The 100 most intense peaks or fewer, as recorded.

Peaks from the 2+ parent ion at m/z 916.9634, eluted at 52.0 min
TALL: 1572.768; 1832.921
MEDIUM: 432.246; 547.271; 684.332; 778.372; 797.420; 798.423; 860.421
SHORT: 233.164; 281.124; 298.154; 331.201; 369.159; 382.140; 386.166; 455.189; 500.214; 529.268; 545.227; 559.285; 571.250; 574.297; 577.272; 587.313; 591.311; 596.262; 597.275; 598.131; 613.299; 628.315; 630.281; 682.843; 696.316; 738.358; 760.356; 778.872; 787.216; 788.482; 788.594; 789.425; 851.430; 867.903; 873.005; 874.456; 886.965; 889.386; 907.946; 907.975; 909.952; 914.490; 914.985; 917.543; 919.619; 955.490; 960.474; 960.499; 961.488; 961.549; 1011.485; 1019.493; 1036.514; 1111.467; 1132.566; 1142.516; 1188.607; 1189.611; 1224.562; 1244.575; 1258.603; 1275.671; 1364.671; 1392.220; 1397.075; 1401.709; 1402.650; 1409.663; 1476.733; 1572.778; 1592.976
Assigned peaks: 331.20 y3, 432.25 y4, 547.27 y5, 684.33 y6, 797.42 y7, 960.47 y8, 738.36 y13^2+, 1572.77 y14, 860.42 y15^2+, 559.29 b5, 760.36 b7, 1036.51 b9, 1401.71 b12, 529.27 y5-H2O, 778.37 y14-NH3^2+, 851.43 y15-H2O^2+, 628.32 b6-H2O, 1019.49 b9-NH3, 1132.57 b10-NH3, 233.16 a2, 907.95 p-H2O^2+, 1832.92 p, 386.17 internal PNSS, 500.21 internal PNSSN, 613.30 internal PNSSNI, 778.87 y14-NH3^2+ 13C, 798.42 y7 13C
Top candidate: LFPNSSNIYLHDTPSK (0.99)
Modifications: none | Theoretical neutral mass: 1831.9105 Da | Error: +1.0 ppm | Termini: one end was not made by the enzyme | Order taken from the database: N4-S5, S6-N7, P14-K16

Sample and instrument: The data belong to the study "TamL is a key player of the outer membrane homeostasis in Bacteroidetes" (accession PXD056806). Species: Flavobacterium johnsoniae. Digestion: trypsin. The data come from timsTOF Pro.